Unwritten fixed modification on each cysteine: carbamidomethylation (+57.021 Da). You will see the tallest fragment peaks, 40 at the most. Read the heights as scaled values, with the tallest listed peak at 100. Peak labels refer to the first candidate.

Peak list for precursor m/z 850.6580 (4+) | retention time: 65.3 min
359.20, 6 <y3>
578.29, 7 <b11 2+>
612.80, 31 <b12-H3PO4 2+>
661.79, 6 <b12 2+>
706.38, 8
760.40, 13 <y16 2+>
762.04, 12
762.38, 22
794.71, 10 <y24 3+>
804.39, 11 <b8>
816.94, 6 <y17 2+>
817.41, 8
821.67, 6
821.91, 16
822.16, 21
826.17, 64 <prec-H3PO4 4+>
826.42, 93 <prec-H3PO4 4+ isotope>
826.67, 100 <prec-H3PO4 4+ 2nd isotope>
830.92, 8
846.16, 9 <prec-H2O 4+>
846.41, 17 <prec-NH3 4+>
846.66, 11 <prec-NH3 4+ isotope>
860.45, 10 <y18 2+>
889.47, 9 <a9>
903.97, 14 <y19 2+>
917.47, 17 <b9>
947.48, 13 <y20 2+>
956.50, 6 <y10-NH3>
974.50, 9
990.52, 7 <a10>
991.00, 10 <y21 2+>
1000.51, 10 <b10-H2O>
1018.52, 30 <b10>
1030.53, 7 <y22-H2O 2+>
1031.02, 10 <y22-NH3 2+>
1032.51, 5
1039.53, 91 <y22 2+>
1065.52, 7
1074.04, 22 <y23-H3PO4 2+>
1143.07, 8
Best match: RMAMGVSALTHS(ph)PSSSSISSVSSVASSVGGRPSR
Chance of being right: 0.90
Molecular formula: C134H232N45O52PS2; Theoretical neutral mass: 3398.6072 Da; Matched intensity: 83%; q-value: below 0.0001; Source protein: CAP-Gly domain-containing linker protein 2 (Clip2, Q9Z0H8); Organism: Mus musculus; Stretches of unproven order: R1-A8, S19-R31, P32-R34

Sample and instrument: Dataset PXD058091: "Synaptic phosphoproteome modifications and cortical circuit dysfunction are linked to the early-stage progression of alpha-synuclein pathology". This one is from Mus musculus. Experimental condition: strain: C57; material: sensorimotor cortex homogenate; treatment: alpha-synuclein preformed fibrils; time: 3 months post-injection; extract: phosphopeptide enrichment (PolyMAC). Proteolytic enzyme: trypsin. Acquired on Orbitrap Fusion Lumos with HCD.